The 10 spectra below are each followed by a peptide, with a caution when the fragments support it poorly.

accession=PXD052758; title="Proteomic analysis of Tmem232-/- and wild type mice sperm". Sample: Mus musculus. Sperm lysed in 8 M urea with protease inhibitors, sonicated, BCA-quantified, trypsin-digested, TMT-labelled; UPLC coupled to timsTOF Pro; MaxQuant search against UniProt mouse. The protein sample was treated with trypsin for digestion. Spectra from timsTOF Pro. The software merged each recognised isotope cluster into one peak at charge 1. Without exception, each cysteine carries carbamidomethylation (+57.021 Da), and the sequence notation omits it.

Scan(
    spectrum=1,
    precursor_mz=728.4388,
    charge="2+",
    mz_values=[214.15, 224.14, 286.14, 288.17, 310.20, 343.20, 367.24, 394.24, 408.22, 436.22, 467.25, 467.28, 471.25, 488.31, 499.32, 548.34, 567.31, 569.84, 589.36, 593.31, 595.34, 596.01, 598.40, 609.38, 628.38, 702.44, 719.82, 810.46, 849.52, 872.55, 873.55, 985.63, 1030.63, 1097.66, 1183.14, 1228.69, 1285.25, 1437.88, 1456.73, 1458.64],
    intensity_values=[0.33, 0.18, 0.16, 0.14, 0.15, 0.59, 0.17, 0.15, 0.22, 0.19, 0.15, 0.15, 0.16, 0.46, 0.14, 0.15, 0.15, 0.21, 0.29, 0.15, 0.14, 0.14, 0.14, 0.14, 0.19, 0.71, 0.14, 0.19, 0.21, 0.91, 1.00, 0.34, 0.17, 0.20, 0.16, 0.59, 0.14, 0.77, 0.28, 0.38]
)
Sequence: QLTQLGLLTLVEK
Confidence: almost certain, 99%
Modifications: none; Molecular formula: C66H118N16O20; Theoretical neutral mass: 1454.8708 Da; Intensity explained: 49%
Peak annotations:
y8 isotope	873.55
y8	872.55
y6	702.44
b3	343.20
y4	488.31
y9	985.63
a2	214.15
y5	589.36
b8-H2O	849.52
b2-H2O	224.14
b4	471.25
y10-H2O 2+	548.34
b5-NH3	567.31

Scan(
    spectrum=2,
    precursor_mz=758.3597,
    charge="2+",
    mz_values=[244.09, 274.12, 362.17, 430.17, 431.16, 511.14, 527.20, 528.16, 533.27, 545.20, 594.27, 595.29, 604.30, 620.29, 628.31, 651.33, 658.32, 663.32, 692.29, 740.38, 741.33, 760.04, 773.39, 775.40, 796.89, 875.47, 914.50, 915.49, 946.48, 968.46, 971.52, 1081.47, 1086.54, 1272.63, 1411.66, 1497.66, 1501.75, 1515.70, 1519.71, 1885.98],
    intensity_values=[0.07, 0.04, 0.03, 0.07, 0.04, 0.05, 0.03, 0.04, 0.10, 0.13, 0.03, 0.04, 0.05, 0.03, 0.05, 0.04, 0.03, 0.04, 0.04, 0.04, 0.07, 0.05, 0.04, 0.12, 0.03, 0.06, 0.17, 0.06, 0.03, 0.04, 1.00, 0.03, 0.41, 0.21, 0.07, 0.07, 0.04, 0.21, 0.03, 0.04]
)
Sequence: NEWDPVIEWAEK
Confidence: highly likely, 90%
Modifications: none; Molecular formula: C70H98N16O22; Theoretical neutral mass: 1514.7042 Da; Intensity explained: 67%
Peak annotations:
y8	971.52
y9	1086.54
precursor	1515.70
y10	1272.63
b4	545.20
y6	775.40
y4	533.27
b3	430.17
b6	741.33
b2	244.09
y10-NH3 2+	628.31
int EWD	431.16
b4-H2O	527.20

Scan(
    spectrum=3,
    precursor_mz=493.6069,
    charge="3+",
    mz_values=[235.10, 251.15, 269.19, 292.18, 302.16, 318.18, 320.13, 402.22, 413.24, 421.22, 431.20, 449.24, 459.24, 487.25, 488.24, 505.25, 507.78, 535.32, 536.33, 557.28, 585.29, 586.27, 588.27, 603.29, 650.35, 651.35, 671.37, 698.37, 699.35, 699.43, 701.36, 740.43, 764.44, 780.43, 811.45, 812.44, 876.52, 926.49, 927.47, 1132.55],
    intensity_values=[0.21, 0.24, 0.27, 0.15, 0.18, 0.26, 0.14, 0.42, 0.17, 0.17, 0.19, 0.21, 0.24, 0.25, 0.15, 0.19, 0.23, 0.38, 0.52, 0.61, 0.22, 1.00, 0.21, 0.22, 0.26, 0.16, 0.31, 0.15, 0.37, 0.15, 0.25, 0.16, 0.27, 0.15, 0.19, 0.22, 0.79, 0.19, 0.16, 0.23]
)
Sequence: QHSIHIIDFGLAK
Confidence: highly likely, 90%
Modifications: none; Molecular formula: C68H107N19O18; Theoretical neutral mass: 1477.8041 Da; Intensity explained: 44%
Peak annotations:
b5-NH3	586.27
y8	876.52
y5	535.32
b6-NH3	699.35
int FGL	318.18
y6	650.35
b5-H2O	585.29
b5	603.29
b7-NH3	812.44
b8-H2O	926.49
b7-H2O	811.45
b5 2+	302.16
b8-NH3	927.47
b6-H2O	698.37
int DFG	320.13

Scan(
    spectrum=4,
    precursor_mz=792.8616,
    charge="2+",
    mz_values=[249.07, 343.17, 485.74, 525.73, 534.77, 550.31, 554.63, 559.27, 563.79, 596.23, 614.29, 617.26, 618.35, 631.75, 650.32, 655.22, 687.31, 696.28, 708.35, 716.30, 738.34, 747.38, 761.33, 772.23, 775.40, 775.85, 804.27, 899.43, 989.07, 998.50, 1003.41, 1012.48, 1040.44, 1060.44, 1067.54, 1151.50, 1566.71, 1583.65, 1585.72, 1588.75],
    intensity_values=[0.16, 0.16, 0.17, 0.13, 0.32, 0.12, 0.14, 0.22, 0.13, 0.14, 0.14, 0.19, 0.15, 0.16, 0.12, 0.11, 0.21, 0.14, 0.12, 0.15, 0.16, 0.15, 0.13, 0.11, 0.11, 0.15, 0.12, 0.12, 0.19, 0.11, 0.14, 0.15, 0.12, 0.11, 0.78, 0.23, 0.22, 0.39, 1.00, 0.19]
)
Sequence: GNWCPGPGSLHTSSK
Confidence: about even, 60%
Peak annotations:
y11	1067.54
y5	559.27
y12 2+	614.29
b6-NH3	655.22

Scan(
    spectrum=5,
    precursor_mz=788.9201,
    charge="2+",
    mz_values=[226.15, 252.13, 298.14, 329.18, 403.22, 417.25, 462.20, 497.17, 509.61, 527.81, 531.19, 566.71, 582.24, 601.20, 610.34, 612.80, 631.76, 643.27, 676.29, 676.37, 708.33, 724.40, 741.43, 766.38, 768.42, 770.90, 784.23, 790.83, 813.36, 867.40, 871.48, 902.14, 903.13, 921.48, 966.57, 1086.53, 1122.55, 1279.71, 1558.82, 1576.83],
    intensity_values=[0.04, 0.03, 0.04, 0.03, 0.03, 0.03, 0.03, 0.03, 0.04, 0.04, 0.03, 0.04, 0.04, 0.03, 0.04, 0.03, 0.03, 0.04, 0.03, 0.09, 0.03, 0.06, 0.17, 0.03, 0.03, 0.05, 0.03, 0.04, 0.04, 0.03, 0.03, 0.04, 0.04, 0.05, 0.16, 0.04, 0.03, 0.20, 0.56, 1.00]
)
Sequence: EPAPESPKPAGVEIR
Confidence: highly likely, 90%
Modifications: none; Molecular formula: C69H113N19O23; Theoretical neutral mass: 1575.8257 Da; Intensity explained: 49%
Peak annotations:
precursor	1576.83
y12	1279.71
y7	741.43
y9	966.57
y14 2+	724.40
b3	298.14
y3	417.25

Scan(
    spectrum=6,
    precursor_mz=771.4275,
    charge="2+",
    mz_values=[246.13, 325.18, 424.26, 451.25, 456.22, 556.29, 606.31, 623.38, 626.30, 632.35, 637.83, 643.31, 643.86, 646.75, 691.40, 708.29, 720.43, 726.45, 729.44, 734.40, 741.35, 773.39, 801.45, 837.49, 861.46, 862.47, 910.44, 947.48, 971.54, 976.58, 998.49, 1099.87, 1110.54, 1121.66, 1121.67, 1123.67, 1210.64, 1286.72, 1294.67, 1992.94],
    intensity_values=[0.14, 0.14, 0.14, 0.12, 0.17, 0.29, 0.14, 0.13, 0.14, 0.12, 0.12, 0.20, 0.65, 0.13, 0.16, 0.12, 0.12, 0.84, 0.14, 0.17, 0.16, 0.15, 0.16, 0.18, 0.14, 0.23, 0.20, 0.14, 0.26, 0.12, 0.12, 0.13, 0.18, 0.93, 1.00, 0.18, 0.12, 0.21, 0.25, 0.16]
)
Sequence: FCIPGLQPLQQLK
Confidence: about even, 60%
Peak annotations:
y10	1121.67
y6	726.45
y7-NH3	837.49

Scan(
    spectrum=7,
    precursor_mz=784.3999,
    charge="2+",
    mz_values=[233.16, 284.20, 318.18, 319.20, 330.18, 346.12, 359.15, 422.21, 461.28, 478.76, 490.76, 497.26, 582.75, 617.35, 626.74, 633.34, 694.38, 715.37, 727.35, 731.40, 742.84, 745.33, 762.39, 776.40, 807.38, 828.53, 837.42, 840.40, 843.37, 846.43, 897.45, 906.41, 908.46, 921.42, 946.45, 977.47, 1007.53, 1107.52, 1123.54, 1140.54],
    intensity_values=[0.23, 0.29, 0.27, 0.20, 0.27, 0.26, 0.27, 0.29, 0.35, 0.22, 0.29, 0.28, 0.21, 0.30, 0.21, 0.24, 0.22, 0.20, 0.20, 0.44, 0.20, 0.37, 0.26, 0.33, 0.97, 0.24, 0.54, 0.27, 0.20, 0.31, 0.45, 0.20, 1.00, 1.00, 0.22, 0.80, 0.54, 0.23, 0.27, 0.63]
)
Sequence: FSLLSVNPVEFCR
Confidence: highly likely, 90%
Modifications: only the fixed ones; Molecular formula: C71H110N18O20S; Theoretical neutral mass: 1566.7864 Da; Intensity explained: 20%
Peak annotations:
y7	921.42
y6	807.38
b4	461.28
b3-H2O	330.18
y9	1107.52

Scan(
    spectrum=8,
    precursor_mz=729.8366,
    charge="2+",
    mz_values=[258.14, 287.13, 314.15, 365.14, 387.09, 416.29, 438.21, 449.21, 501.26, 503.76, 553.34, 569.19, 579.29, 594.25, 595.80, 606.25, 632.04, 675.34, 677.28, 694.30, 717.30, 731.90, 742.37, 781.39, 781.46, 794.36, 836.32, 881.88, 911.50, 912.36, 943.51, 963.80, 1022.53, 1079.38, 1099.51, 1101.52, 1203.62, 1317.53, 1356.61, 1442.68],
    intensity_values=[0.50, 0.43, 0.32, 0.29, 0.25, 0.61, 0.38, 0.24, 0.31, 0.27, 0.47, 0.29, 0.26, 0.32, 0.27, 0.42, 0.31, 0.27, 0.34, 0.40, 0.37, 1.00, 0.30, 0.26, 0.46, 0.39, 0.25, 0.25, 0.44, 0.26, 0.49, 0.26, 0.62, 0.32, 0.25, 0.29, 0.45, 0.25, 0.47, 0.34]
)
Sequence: EMCQEDLHAVVK
Confidence: highly likely, 90%
Modifications: only the fixed ones; Molecular formula: C60H99N17O21S2; Theoretical neutral mass: 1457.6643 Da; Intensity explained: 11%
Peak annotations:
y4	416.29
y5	553.34
y7	781.46

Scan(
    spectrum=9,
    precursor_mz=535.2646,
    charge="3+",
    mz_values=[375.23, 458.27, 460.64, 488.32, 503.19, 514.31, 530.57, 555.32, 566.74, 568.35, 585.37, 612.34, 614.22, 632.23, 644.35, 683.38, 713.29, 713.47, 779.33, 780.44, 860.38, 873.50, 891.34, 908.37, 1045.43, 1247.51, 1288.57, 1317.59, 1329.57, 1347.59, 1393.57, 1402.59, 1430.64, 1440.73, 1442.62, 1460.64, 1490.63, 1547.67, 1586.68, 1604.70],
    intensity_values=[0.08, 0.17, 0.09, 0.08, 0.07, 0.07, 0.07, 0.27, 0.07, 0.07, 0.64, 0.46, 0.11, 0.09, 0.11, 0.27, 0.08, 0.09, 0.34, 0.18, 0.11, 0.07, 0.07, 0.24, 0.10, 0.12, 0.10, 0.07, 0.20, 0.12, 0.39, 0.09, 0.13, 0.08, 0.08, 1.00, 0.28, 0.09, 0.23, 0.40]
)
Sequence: YDDHTVCKPLISR
Confidence: almost certain, 99%
Modifications: only the fixed ones; Molecular formula: C69H110N20O22S; Theoretical neutral mass: 1602.7824 Da; Intensity explained: 20%
Peak annotations:
y5	585.37
b5-H2O	614.22
y6	713.47
b5	632.23
y4	488.32
y12	1440.73
y3	375.23
b6-H2O	713.29
b7	891.34
y7	873.50
y5-NH3	568.35

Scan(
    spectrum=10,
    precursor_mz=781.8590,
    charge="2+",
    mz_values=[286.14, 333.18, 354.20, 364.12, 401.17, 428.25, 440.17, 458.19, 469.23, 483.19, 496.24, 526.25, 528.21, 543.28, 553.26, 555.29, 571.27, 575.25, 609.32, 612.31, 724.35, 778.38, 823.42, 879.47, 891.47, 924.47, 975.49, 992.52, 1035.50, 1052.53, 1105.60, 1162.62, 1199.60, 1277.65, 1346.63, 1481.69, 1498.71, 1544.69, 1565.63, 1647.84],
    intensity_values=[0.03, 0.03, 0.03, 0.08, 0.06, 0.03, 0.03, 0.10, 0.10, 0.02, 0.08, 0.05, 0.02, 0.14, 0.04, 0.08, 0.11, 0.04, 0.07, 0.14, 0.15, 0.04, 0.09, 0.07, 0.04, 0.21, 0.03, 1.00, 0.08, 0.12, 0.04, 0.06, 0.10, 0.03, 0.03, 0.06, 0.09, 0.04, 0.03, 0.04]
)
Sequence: TDM[Oxidation]FQTVDLYEGK
Confidence: almost certain, 99%
Modifications: oxidation on M3; Molecular formula: C68H103N15O25S; Theoretical neutral mass: 1561.6970 Da; Intensity explained: 30%
Peak annotations:
y8	924.47
y6	724.35
y9	1052.53
y10	1199.60
y7	823.42
y9-NH3	1035.50
b3	364.12
y4	496.24
y5	609.32
b5-CH4SO	575.25
y3	333.18
y11	1346.63